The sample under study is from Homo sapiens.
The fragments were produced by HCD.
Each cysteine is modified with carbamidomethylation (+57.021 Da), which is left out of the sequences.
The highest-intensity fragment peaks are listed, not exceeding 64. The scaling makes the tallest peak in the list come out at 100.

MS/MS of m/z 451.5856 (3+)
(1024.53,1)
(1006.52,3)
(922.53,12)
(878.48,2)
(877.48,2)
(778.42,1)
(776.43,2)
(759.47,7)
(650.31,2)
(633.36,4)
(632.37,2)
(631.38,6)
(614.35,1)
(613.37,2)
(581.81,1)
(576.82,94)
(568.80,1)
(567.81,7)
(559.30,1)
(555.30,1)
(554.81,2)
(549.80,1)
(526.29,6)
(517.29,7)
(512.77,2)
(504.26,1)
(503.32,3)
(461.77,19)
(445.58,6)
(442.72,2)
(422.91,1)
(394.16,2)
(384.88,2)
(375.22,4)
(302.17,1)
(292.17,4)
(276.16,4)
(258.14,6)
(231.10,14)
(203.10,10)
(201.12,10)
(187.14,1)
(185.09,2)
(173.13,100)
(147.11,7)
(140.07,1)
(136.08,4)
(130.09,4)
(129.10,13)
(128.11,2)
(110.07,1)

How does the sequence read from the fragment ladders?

Since the precursor at m/z 451.5856 has charge 3+, its neutral mass is 1351.735 Da.

The y-ion series, read from the C-terminus, with a start of 19.018 (water plus a proton):
y1 147.11: +128.09 = K
y2 276.16: +129.05 = E
y3 375.22: +99.06 = V
y4 503.32: +128.10 = K
y5 631.38: +128.06 = Q
y6 759.47: +128.09 = K
y7 922.53: +163.06 = Y
From the last y ion to the whole peptide (MH+): 430.21 = a gap that this step does not resolve

Stepping through the b ions from the N-terminus, beginning from a proton (1.007):
b2 201.12: +200.11 = possibly L/I + S, or T + V (order not shown)
b3 302.17: +101.05 = T

Joining the ladders at b 302.17 and y 922.53: 129.05 = E

Combined: [200.11 Da]TEYKQKVEK. These steps give only the mass of each gap.

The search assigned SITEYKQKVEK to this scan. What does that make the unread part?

SI weighs 200.116, for the gap of 200.11.
Calculated mass 1351.735 Da; observed 1351.735 Da.

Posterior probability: 0.99
Annotation: 173.13 = a2; 576.82 = y9^2+; 461.77 = y7^2+; 231.10 = int TE; 129.10 = y1-H2O; 922.53 = y7; 201.12 = b2; 203.10 = int TE-CO; 517.29 = y8-H2O^2+; 147.11 = y1; 567.81 = y9-H2O^2+; 759.47 = y6; 631.38 = y5; 445.58 = parent-H2O^3+; 258.14 = y2-H2O; 526.29 = y8^2+; 136.08 = imm(Y); 276.16 = y2; 130.09 = y1-NH3; 633.36 = y10^2+; 375.22 = y3; 292.17 = int YK; 503.32 = y4; 613.37 = y5-H2O; 394.16 = int TEY; 384.88 = y9^3+; 614.35 = y5-NH3; 302.17 = b3